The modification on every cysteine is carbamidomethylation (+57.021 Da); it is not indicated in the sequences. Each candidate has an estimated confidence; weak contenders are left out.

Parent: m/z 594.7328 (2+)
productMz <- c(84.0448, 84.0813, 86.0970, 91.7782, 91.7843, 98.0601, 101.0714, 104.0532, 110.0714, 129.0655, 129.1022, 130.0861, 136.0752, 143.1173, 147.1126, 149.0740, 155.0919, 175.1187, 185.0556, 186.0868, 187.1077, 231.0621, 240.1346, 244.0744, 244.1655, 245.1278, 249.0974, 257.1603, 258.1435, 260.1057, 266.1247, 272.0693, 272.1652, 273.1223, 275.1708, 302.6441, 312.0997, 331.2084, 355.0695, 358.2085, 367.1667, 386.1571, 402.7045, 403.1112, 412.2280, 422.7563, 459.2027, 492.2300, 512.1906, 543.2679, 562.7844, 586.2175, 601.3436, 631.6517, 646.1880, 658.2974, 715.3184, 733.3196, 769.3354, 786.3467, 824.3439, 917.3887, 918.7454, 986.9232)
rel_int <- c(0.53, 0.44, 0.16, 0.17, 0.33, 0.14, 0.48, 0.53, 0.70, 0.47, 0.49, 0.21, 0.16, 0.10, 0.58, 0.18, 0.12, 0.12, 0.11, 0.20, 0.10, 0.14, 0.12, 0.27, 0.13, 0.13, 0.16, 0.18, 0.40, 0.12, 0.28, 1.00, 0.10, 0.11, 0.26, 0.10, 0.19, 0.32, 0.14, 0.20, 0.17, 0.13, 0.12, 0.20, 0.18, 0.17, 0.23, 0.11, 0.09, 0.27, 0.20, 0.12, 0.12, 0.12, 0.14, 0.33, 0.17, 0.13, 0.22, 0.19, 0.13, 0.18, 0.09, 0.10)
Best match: (pyro)-QCMQDMHQK
Confidence: secure
Calculated mass: 1187.4522 Da; Bonds covered: 7 of 8; Protein's organism: Mus musculus; Order not fixed by the main ion series: Q1-C2
Ions assigned:
147.1126 y(1)
275.1708 y(2)
412.2280 y(3)
543.2679 y(4)
658.2974 y(5)
786.3467 y(6)
917.3887 y(7)
459.2027 y(7)(2+)
272.0693 b(2)
403.1112 b(3)
646.1880 b(5)
129.1022 y(1)-H2O
130.0861 y(1)-NH3
257.1603 y(2)-H2O
258.1435 y(2)-NH3
769.3354 y(6)-NH3
84.0448 a(1)
244.0744 a(2)
586.2175 precursor-NH3(2+)
260.1057 int MQ
266.1247 int HQ
512.1906 int QDMH
84.0813 imm K-NH3
101.0714 imm Q
104.0532 imm M
110.0714 imm H

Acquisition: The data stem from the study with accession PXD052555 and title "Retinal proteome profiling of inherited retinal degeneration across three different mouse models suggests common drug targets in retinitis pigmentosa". The sample was obtained from Mus musculus. Sample conditions: material: retina; genotype: wild type; health: healthy; time: postnatal day 38; setting: dark rearing to postnatal day 28, then cyclic light rearing for 9 days; sex: male. Protein digestion was performed with trypsin. Note that the data were acquired on Q Exactive with HCD fragmentation.